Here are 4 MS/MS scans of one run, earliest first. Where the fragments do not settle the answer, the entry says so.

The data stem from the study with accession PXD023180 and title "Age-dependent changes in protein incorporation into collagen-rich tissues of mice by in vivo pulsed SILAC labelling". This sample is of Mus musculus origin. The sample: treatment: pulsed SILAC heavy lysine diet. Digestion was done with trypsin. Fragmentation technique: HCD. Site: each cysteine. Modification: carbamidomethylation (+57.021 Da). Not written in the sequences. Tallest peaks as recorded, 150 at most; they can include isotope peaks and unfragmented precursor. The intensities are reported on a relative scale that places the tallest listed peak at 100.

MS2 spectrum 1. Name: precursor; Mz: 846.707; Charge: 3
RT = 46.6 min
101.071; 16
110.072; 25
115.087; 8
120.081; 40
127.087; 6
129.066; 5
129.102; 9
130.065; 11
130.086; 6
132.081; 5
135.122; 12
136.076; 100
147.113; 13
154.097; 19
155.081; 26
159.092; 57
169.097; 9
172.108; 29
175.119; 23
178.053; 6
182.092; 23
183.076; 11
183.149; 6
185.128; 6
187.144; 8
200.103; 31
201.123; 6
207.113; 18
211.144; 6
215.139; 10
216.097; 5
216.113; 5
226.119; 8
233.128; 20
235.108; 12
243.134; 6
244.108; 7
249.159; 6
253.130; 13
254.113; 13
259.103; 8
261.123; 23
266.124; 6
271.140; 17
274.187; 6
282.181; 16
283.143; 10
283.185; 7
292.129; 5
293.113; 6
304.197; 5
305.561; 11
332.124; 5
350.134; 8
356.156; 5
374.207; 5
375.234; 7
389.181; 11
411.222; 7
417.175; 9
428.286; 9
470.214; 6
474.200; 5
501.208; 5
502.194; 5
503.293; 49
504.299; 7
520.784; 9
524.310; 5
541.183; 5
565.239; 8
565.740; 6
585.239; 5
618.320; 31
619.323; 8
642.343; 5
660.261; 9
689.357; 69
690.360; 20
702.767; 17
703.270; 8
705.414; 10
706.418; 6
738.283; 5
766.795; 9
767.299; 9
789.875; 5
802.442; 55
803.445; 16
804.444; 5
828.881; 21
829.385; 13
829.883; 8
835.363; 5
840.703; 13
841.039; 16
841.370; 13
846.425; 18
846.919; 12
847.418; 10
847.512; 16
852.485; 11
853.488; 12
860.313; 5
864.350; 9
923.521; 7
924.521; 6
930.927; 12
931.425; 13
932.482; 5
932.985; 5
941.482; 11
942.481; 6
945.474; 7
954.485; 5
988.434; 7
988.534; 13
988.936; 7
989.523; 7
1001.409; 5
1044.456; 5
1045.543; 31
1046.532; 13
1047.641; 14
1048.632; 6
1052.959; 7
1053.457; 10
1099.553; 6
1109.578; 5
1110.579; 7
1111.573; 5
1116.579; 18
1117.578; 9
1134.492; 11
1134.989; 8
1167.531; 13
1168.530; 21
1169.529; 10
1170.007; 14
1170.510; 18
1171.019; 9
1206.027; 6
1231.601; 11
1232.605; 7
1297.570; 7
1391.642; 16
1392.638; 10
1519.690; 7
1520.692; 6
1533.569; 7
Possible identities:
1) QAAYEDGFHQCDAGWLADQTVR [confident, 99%]
PTMs: only the fixed ones | Molecular formula: C109H156N32O37S | Calculated monoisotopic mass: 2537.1030 Da | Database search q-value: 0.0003
Explained peaks: imm Y (136.076); y6 (689.357); imm W (159.092); y7 (802.442); y4 (503.293); imm F (120.081); y5 (618.320); y9 (1045.543); b2 (200.103); a2 (172.108); imm H (110.072); b2-H2O (182.092); y1 (175.119); y14²⁺ (828.881); y6+i (690.360); y10 (1116.579); y20²⁺+i (1170.510); internal AY-CO (207.113); b12-H2O²⁺ (702.767); b3 (271.140); y12 (1391.642); y7+i (803.445); parent-H2O³⁺+i (841.039); a1 (101.071); y20²⁺ (1170.007); y16²⁺+i (931.425); parent-H2O³⁺+2i (841.370); b3-NH3 (254.113); parent-H2O³⁺ (840.703); b3-H2O (253.130); y14²⁺+i (829.385); y16²⁺ (930.927); internal AY (235.108); y19²⁺ (1134.492); y11 (1231.601); b2-NH3 (183.076); y12+i (1392.638); y18²⁺+i (1053.457); b14-H2O²⁺ (766.795); b14-H2O²⁺+i (767.299); b4-NH3 (417.175); y20²⁺+2i (1171.019); b8-H2O (864.350); y10+i (1117.578); b6-H2O (660.261); y14²⁺+2i (829.883); b10-H2O²⁺ (565.239); y5+i (619.323); b12-H2O²⁺+i (703.270); y19²⁺+i (1134.989); y13 (1519.690); internal GW (244.108); y3 (375.234); y18²⁺ (1052.959); y4+i (504.299); y17²⁺+i (988.936); b14-NH3 (1533.569); y17²⁺ (988.434); y11+i (1232.605); internal TV (201.123); internal YE (293.113); y10-NH3 (1099.553); internal HQ (266.124); internal LA (185.128); b10-H2O²⁺+i (565.740); internal GFHQ (470.214); y2 (274.187); y13+i (1520.692); internal GW-CO (216.113); y7+2i (804.444); internal HQCD (541.183); b13-H2O²⁺ (738.283); y18-NH3²⁺ (1044.456); b9-H2O (1001.409); b9-H2O²⁺ (501.208); internal AG (129.066)

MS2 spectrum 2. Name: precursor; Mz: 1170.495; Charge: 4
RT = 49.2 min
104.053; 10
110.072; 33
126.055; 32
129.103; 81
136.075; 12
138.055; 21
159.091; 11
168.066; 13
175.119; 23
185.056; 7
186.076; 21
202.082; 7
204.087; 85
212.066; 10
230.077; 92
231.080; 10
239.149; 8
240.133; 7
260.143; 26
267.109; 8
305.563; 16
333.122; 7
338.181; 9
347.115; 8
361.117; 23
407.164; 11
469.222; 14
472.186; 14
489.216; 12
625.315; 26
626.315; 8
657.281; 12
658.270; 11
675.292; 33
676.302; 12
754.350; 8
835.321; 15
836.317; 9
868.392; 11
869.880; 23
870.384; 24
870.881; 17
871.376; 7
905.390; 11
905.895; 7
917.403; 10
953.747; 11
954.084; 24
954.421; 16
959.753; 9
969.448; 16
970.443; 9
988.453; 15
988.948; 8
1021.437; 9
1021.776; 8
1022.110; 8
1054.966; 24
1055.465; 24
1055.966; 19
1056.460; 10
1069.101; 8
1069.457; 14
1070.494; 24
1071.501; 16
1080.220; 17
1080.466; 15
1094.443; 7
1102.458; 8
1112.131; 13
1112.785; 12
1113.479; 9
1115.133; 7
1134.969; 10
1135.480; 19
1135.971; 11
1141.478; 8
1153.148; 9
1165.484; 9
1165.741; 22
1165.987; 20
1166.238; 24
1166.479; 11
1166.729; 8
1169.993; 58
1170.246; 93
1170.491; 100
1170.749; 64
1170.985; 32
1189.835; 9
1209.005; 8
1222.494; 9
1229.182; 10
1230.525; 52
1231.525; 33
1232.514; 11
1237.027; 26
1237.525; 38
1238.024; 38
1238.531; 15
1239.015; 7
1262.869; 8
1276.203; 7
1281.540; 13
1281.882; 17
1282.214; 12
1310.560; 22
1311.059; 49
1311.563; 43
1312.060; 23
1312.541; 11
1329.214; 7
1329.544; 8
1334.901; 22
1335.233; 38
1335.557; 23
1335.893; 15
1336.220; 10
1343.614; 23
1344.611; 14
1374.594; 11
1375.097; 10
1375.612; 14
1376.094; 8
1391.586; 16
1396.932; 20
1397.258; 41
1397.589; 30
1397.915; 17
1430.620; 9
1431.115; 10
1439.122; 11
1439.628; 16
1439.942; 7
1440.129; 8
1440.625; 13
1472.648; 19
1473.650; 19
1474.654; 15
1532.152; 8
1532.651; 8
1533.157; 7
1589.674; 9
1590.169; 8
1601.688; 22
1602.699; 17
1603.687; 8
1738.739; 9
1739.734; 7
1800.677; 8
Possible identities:
1) DNMKWCGTTQNYDADQKFGFCPMAAHEEICTTNEGVMYR as its M+3 isotope [leaning, 65%]
2) DNMKWCGTTQNYDADQ(deam)KFGFCPMAAHEEICTTNEGVMYR as its M+2 isotope [doubtful, 35%]
Explained peaks (top candidate): b2 (230.077); y10 (1230.525); y22²⁺+i (1311.059); y22²⁺+2i (1311.563); y21²⁺+2i (1238.024); y21²⁺+i (1237.525); imm H (110.072); b5 (675.292); y10+i (1231.525); y21²⁺ (1237.027); internal MK (260.143); y5 (625.315); y18²⁺ (1054.966); y18²⁺+i (1055.465); parent-NH3⁴⁺+3i (1166.238); y14²⁺+i (870.384); y9 (1070.494); y1 (175.119); y14²⁺ (869.880); b3 (361.117); y11 (1343.614); y22²⁺+3i (1312.060); y13 (1601.688); parent-NH3⁴⁺+i (1165.741); y22²⁺ (1310.560); parent-NH3⁴⁺+2i (1165.987); y12 (1472.648); y18²⁺+2i (1055.966); y19²⁺+i (1135.480); y12+i (1473.650); y13+i (1602.699); y14²⁺+2i (870.881); y9+i (1071.501); y8 (969.448); y21²⁺+3i (1238.531); b6 (835.321); y12+2i (1474.654); y11+i (1344.611); b4-NH3 (472.186); y3 (469.222); b4 (489.216); b5-H2O (657.281); imm Y (136.075); y7 (868.392); y15²⁺ (905.390); b5-NH3 (658.270); y23²⁺ (1374.594); imm W (159.091); y19²⁺ (1134.969); y18²⁺+3i (1056.460); b2+i (231.080); b2-H2O (212.066); y23²⁺+i (1375.097); imm M (104.053); y2 (338.181); y8+i (970.443); parent-NH3⁴⁺ (1165.484); b10 (1222.494); b6+i (836.317); y26³⁺ (1021.437); y14 (1738.739); b18²⁺ (1102.458); y26³⁺+i (1021.776); y26³⁺+2i (1022.110); y5+i (626.315); internal WC (347.115); b15 (1800.677); internal HE (267.109); y6 (754.350); y15²⁺+i (905.895); b9 (1094.443); y14+i (1739.734); a3 (333.122); a2 (202.082); y14²⁺+3i (871.376)

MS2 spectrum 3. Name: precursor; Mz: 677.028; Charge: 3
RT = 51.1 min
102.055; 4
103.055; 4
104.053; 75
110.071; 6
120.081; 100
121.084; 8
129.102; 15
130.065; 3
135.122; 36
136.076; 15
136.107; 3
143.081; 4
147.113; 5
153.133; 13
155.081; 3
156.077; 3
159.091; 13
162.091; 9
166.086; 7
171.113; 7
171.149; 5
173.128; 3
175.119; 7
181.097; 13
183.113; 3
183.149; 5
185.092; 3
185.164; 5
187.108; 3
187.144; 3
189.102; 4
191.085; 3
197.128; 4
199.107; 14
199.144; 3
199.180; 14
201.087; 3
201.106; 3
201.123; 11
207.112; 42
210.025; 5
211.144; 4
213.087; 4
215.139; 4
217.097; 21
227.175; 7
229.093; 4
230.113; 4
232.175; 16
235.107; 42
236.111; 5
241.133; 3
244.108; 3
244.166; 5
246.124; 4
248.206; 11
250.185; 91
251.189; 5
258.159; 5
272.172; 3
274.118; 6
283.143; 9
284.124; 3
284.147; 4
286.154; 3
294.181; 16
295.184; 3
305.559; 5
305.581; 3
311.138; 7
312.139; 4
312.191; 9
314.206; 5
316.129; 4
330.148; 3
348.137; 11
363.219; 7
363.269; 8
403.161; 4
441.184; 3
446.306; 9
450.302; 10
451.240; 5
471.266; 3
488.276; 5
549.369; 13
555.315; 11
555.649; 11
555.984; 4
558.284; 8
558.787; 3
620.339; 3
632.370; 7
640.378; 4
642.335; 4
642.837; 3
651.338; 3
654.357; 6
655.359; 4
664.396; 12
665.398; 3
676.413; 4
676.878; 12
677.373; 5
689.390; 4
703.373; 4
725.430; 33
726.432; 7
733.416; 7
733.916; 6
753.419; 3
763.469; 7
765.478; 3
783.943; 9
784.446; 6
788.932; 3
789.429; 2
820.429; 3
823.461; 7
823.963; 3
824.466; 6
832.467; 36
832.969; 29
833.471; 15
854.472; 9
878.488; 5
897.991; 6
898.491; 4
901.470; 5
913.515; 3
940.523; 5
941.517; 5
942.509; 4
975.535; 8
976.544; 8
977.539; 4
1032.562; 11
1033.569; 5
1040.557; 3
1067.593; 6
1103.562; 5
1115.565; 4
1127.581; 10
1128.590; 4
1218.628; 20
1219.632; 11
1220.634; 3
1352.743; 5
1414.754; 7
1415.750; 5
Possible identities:
1) FSMPTLK(+6)GEGPDVDVSLPK(+6) [confident, 99%]
PTMs: a heavy SILAC label on K7 and a heavy SILAC label on K19 | Molecular formula: C78[13C]12H145N21O29S | Calculated monoisotopic mass: 2028.0640 Da | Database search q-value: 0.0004
Explained peaks: imm F (120.081); y2 (250.185); imm M (104.053); b2 (235.107); a2 (207.112); y1-H2O (135.122); y16²⁺ (832.467); y16²⁺+i (832.969); b2-H2O (217.097); y12 (1218.628); internal PTL-H2O (294.181); y2-H2O (232.175); y16²⁺+2i (833.471); internal PT (199.107); internal PT-H2O (181.097); y5 (549.369); y1 (153.133); y6 (664.396); y16³⁺ (555.315); internal SL (201.123); y16³⁺+i (555.649); internal LK(+6) (248.206); b3-H2O (348.137); y10 (1032.562); y12+i (1219.632); y4 (450.302); internal PTLK(+6) (446.306); y15²⁺ (783.943); internal PTL (312.191); y9 (975.535); imm F+i (121.084); y3 (363.269); y9+i (976.544); y7 (763.469); internal PT-CO (171.113); y14²⁺ (733.416); internal PTLK(+6)GE (632.370); y16-H2O²⁺ (823.461); y14²⁺+i (733.916); y15²⁺+i (784.446); y17²⁺ (897.991); y16-H2O²⁺+2i (824.466); internal LP-CO (183.149); y10+i (1033.569); y13 (1352.743); y8 (878.488); y9²⁺ (488.276); y2+i (251.189); b2+i (236.111); y17²⁺+i (898.491); internal TL (215.139); y9+2i (977.539); y16³⁺+2i (555.984); internal PD (213.087); imm E (102.055); internal TL-H2O (197.128); internal MPT-H2O (312.139); internal LP (211.144); y12+2i (1220.634); internal TL-CO (187.144); internal SL-CO (173.128); internal GP (155.081); y1-NH3 (136.107); internal PTL-H2O+i (295.184); internal SL-H2O (183.113); y16-H2O²⁺+i (823.963); internal MPT (330.148); internal EGP (284.124); internal PD-CO (185.092); internal VS (187.108); y6+i (665.398)

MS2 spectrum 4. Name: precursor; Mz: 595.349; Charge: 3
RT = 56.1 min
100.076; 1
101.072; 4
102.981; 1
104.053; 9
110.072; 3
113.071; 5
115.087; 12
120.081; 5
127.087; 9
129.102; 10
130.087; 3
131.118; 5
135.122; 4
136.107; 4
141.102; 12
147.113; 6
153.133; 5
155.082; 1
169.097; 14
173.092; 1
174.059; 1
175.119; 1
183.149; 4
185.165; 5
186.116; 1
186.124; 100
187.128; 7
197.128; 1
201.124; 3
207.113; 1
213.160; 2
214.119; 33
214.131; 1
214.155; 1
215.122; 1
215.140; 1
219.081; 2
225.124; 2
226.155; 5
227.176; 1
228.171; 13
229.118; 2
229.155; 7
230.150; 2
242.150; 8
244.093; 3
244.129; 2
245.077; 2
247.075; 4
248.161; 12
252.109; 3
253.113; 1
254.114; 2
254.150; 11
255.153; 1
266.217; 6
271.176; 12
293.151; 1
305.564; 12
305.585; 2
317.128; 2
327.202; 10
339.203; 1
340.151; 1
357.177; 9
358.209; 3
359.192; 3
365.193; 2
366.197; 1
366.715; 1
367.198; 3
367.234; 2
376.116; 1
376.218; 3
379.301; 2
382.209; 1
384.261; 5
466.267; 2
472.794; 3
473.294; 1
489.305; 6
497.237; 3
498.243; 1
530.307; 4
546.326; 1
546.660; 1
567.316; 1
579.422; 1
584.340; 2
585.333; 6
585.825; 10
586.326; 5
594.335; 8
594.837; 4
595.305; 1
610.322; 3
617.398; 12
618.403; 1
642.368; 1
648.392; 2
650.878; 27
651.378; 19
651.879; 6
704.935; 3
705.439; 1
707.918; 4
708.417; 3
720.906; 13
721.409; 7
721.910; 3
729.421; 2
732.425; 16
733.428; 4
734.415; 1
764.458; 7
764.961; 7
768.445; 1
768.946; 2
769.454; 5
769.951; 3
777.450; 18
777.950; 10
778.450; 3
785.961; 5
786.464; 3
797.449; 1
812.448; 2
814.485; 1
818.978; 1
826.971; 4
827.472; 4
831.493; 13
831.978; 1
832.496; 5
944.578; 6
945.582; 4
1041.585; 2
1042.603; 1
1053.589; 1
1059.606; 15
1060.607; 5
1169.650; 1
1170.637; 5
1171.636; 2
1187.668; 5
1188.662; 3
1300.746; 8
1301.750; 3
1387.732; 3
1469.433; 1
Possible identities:
1) NVLR(cit)LQDLVDKLQTK [fairly confident, 90%]
PTMs: citrullination on R4 | Molecular formula: C78H138N22O25 | Calculated monoisotopic mass: 1783.0203 Da | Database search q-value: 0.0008
Explained peaks: a2 (186.124); b2 (214.119); y11²⁺ (650.878); y11²⁺+i (651.378); y13-NH3²⁺ (777.450); y6 (732.425); y9 (1059.606); y12-NH3²⁺ (720.906); y7 (831.493); internal LR(cit) (271.176); y2 (248.161); y5 (617.398); y1-H2O (129.102); y13-NH3²⁺+i (777.950); y10-NH3²⁺ (585.825); b3 (327.202); internal LQD (357.177); y11 (1300.746); internal LQ (242.150); y12-NH3²⁺+i (721.409); a2+i (187.128); y10-H2O²⁺ (585.333); y4 (489.305); y8 (944.578); y1 (147.113); y11²⁺+2i (651.879); y7+i (832.496); internal VL-CO (185.165); y10-NH3²⁺+i (586.326); y10 (1187.668); y9+i (1060.607); y13²⁺ (785.961); y10-NH3 (1170.637); internal LR(cit)L (384.261); y8+i (945.582); imm Q (101.072); y6+i (733.428); y9²⁺ (530.307); y1-NH3 (130.087); y3 (376.218); y8²⁺ (472.794); y3-H2O (358.209); internal DL-CO (201.124); y3-NH3 (359.192); y13²⁺+i (786.464); y13-NH3²⁺+2i (778.450); y12-NH3²⁺+2i (721.910); internal QD (244.093); y11+i (1301.750); y10+i (1188.662); internal DK (244.129); internal VL (213.160); internal DL (229.118); y12²⁺ (729.421); y2-H2O (230.150); y10-NH3+i (1171.636); y9-H2O (1041.585); b13²⁺ (768.946); y11-NH3²⁺ (642.368); b2+i (215.122); y10-H2O (1169.650); y6²⁺ (366.715); y8²⁺+i (473.294); y5+i (618.403); internal LQ-CO (214.155)